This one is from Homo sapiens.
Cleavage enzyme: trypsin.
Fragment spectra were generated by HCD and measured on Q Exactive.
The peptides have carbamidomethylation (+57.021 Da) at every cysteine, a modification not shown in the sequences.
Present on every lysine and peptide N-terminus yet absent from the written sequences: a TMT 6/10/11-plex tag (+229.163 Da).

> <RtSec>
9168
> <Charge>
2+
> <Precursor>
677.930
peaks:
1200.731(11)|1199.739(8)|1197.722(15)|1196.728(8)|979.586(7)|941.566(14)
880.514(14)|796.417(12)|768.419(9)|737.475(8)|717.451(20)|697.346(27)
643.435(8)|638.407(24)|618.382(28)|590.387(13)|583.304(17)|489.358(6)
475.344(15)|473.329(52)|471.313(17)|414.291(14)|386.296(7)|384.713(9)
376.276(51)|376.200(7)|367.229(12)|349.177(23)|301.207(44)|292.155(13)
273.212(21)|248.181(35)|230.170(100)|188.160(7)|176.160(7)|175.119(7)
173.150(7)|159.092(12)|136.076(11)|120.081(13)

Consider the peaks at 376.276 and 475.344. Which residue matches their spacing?
The difference is 99.068, which corresponds to valine (V), residue mass 99.068.

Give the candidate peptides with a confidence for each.
AIGFVYVK
Assignment confidence: very high

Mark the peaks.
120.081 → Imm-F
136.076 → Imm-Y
230.170 → whole tag
273.212 → a1
301.207 → b1
376.276 → y1
386.296 → a2
414.291 → b2
471.313 → b3
475.344 → y2
590.387 → a4
618.382 → b4
638.407 → y3
717.451 → b5
737.475 → y4
880.514 → b6
941.566 → y6
979.586 → b7

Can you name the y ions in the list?
y1, y2, y3, y4 and y6.